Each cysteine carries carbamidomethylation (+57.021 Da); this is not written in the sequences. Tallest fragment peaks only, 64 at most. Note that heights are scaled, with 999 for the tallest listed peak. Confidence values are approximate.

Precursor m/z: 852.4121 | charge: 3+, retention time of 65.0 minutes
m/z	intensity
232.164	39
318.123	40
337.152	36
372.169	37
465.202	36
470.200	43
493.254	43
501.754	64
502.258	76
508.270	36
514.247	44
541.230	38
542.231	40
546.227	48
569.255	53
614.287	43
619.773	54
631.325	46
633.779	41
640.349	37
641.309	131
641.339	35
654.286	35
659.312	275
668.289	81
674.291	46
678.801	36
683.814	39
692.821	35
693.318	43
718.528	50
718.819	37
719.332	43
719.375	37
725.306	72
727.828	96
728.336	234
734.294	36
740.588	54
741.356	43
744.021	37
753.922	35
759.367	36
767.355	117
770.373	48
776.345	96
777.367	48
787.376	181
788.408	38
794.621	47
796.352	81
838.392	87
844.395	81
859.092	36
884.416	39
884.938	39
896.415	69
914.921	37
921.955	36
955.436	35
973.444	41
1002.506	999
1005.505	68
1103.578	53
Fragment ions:
| m/z | ion |
|---|---|
| 719.375 | y6+ |
| 1002.506 | y8+ +PW |
| 501.754 | y8++ |
| 884.938 | y16++ |
| 1005.505 | y19++ +IGA |
| 659.312 | b6+ |
| 787.376 | b8+ +GA |
| 844.395 | b9+ +G |
| 973.444 | b10+ +E |
| 641.309 | b6-H2O+ |
| 955.436 | b10-H2O+ |
| 631.325 | a6+ |
| 502.258 | y8++ isotope |
Rank 1: VETDTIGAGEGPQQAVPWSAWVTR [0.90]
Molecular formula: C113H171N31O37; Precursor mass error: -12.0 ppm; Share of listed intensity explained: 44%; Bond coverage: 7 of 23; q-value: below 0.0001; Observed mass: 2554.214 Da

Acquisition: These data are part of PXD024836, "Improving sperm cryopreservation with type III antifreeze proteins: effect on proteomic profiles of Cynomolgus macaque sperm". Sample details: organism: Macaca fascicularis; material: sperm. Proteins were proteolysed with trypsin. MS/MS acquired on timsTOF Pro.